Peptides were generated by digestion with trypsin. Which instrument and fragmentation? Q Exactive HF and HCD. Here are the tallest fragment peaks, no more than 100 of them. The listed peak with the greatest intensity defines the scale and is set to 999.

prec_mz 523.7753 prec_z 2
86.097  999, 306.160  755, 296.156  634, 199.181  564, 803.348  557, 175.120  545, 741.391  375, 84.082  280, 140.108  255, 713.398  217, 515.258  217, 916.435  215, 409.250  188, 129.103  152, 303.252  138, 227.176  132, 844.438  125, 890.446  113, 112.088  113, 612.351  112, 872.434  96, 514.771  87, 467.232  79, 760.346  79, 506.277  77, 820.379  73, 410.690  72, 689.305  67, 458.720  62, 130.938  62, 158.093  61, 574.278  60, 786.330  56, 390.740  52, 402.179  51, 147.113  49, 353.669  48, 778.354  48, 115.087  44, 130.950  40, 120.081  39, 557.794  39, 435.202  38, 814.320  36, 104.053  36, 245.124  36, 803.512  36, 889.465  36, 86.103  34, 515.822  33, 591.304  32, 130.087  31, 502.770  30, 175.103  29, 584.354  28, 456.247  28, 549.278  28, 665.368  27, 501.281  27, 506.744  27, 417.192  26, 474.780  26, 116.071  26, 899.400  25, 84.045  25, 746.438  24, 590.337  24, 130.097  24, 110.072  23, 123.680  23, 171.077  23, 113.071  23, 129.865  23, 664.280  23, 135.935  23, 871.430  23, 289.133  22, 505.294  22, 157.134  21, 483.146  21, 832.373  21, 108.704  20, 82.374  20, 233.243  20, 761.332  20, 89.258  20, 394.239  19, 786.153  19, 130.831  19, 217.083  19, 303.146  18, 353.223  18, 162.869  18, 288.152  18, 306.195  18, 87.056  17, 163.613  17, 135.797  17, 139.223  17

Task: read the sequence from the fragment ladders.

With a charge of 2+, the precursor at m/z 523.7753 amounts to 1045.536 Da as a neutral molecule.

y ladder from the C-terminus, baseline water + proton = 19.018:
y1 175.120: +156.102 = R
y2 306.160: +131.040 = M
y3 435.202: +129.042 = E
y4 591.304: +156.102 = R
y6 820.379: +229.075 = a gap (could be D + N, in either order)
Difference between MH+ and the last y ion: 226.16 = a mass that would fit L/I + L/I

b ladder from the N-terminus, baseline proton = 1.007:
b2 227.176: +226.169 = a mass that would fit L/I + L/I
b4 456.247: +229.071 = a gap (could be D + N, in either order)
b5 612.351: +156.104 = R
b6 741.391: +129.040 = E
b7 872.434: +131.043 = M
Delta (MH+ - H2O - last b): 156.10 = R

Result: [226.169][229.071]REMR, incomplete where a mass is shown.

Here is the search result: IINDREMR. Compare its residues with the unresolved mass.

226.169 = II (calculated 226.168)
229.071 = ND (calculated 229.070)
Its calculated mass is 1045.534 Da, and the precursor gives 1045.536.

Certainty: 99%
Ions assigned: 84.05 imm. E-H2O, 86.10 imm. L/I, 87.06 imm. N, 104.05 imm. M, 112.09 imm. R-NH3, 158.09 y1-NH3, 175.12 y1, 199.18 a2, 227.18 b2, 288.15 y2-H2O, 289.13 y2-NH3, 296.16 y4++, 306.16 y2, 353.67 y5++, 402.18 y6-NH3++, 410.69 y6++, 417.19 y3-H2O, 435.20 y3, 456.25 b4, 458.72 y7-NH3++, 467.23 y7++, 514.77 parent-H2O++, 515.26 parent-NH3++, 574.28 y4-NH3, 584.35 a5, 591.30 y4, 612.35 b5, 689.31 y5-NH3, 713.40 a6, 741.39 b6, 803.35 y6-NH3, 820.38 y6, 844.44 a7, 872.43 b7, 916.44 y7-NH3